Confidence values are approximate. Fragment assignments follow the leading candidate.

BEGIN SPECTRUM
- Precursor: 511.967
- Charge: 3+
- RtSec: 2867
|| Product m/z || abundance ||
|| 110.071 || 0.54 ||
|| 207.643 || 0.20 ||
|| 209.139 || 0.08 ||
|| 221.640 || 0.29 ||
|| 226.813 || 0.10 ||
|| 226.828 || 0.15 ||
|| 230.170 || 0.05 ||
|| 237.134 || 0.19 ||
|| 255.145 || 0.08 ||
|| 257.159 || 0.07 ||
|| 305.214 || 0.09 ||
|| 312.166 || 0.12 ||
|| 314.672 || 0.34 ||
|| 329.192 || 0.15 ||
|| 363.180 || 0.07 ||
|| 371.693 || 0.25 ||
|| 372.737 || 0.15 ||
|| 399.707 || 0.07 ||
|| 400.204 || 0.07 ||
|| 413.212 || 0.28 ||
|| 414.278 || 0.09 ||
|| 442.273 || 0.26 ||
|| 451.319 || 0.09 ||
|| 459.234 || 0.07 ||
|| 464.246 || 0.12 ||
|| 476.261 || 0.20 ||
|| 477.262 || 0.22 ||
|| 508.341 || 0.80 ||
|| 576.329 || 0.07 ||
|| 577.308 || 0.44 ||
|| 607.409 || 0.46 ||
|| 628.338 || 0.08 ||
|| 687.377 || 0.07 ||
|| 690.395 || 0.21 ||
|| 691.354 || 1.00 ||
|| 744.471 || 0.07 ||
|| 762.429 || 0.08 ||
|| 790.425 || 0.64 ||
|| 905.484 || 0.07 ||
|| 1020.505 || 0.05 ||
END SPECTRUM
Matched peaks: H immonium 110.071, internal VH-28 209.139, internal VH 237.134, cleaved tag 305.214, y4^2 372.737, y1 451.319, b6^2 464.246, b2 477.262, y2 508.341, b3 576.329, y3 607.409, b4 691.354, y4 744.471, a5 762.429, b5 790.425
Assignment: (tmtpro)-GDVDVHVGK(tmtpro)
Probability correct: 0.99
Bonds covered: 7 of 8; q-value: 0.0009; Source protein: Type II secretion system protein GspN (Bd1583, Q6MMP3); Species: Bdellovibrio bacteriovorus; Residues whose order the peaks leave open: G1-D2
Probable second peptide in the scan: (tmtpro)-HADNTLTFGPR/3 at m/z 511.61, with y3 329.192, y4 476.261, y5 577.308, b3 628.338, y6 690.395, y8 905.484, y9 1020.505

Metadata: The sample was prepared from Bdellovibrio bacteriovorus HD100. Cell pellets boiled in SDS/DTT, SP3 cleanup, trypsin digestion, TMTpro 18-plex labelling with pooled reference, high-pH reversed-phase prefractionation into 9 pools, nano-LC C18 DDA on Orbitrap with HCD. Sample conditions: strain: HD100 and K-12 MG1655; material: cell pellet; genotype: wild type; medium: Ca/HEPES buffer. Digestion enzyme: trypsin. These spectra were measured on Orbitrap Fusion Lumos.